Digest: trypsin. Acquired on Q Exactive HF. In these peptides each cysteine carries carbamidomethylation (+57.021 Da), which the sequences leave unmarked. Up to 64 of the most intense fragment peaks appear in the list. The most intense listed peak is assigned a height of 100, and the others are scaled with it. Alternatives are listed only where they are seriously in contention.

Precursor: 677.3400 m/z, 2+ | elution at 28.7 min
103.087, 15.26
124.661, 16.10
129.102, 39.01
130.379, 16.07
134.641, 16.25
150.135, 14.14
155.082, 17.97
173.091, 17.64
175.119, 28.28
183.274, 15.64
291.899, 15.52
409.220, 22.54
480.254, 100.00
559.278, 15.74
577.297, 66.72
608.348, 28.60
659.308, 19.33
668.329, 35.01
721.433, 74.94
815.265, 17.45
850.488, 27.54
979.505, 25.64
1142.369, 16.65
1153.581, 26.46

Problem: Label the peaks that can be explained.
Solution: y1 +R (175.119) | y3 +AY (409.220) | y4 +A (480.254) | y5 +K (608.348) | y6 +L (721.433) | y7 +E (850.488) | y8 +E (979.505) | y10 +SS (1153.581) | y10 2+ (577.297) | a2 (173.091) | parent-H2O 2+ (668.329)

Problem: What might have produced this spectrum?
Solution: EASSEELKAAYR (probable, 90%)